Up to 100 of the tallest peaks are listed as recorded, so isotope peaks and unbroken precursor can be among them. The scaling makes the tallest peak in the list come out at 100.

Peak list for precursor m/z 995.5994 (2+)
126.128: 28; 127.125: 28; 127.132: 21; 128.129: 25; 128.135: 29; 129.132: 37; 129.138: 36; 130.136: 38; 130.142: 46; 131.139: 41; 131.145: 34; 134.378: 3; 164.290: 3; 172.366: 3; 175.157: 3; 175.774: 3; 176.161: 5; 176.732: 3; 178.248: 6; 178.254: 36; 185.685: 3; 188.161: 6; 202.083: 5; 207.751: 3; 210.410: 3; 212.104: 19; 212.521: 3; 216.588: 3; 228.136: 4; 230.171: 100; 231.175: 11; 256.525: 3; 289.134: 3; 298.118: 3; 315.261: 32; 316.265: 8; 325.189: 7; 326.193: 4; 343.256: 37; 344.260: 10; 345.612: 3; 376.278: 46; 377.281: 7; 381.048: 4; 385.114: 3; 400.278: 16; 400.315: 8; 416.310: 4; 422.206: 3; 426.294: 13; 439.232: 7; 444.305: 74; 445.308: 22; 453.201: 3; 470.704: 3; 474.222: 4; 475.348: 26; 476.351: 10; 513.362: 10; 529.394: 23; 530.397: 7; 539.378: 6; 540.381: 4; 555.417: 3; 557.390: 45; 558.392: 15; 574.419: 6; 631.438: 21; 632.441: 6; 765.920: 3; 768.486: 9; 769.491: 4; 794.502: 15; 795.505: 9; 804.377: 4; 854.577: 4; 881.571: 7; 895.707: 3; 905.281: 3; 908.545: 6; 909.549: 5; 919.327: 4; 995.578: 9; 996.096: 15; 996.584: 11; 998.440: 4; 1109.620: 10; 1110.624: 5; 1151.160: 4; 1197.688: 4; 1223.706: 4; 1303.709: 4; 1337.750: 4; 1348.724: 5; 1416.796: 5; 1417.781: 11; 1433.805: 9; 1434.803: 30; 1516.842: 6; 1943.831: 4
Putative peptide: [TMT6plex]-ITLPNLNSNYGVVK[TMT6plex] (prob. 99%)
Precursor mass error: +8.9 ppm
Share of listed intensity explained: 77%
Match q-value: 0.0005
Protein: Putative transcriptional regulator (Dhaf_4703, B8FXU7)
Taxon: Desulfitobacterium hafniense
Residues whose order the peaks leave open: P4-N5, N7-S8
Annotated peaks: 376.278: y1+ +K[TMT6plex], 475.348: y2+ +V, 574.419: y3+ +V, 631.438: y4+ +G, 794.502: y5+ +Y, 908.545: y6+ +N, 1109.620: y8+ +NS, 1433.805: y11+ +PNL, 343.256: b1+ +[TMT6plex]-I, 444.305: b2+ +T, 557.390: b3+ +L, 768.486: b5+ +PN, 881.571: b6+ +L, 426.294: b2-H2O+, 539.378: b3-H2O+, 315.261: a1+, 416.310: a2+, 529.394: a3+, 202.083: NS internal, 212.104: PN internal, 228.136: NL internal, 325.189: LPN internal, 439.232: PNLN internal, 230.171: intact tag, 126.128: reporter, 127.125: reporter, 127.132: reporter, 128.129: reporter, 128.135: reporter, 129.132: reporter, 129.138: reporter, 130.136: reporter, 130.142: reporter, 131.139: reporter, 131.145: reporter, 231.175: intact tag 13C, 316.265: a1+ 13C, 344.260: b1+ 13C, 377.281: y1+ 13C, 445.308: b2+ 13C, 476.351: y2+ 13C, 530.397: a3+ 13C, 540.381: b3-H2O+ 13C, 558.392: b3+ 13C, 632.441: y4+ 13C, 769.491: b5+ 13C, 795.505: y5+ 13C, 909.549: y6+ 13C, 1110.624: y8+ 13C

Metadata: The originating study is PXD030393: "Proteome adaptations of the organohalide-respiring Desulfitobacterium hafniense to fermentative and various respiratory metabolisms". Sample species: Desulfitobacterium hafniense DCB-2. Sample conditions: strain: DCB-2; material: cells; extract: OFF-Gel peptide fraction; fraction: 12. Proteins were cut into peptides with trypsin. The instrument was Orbitrap Fusion Lumos, and the fragmentation method was HCD.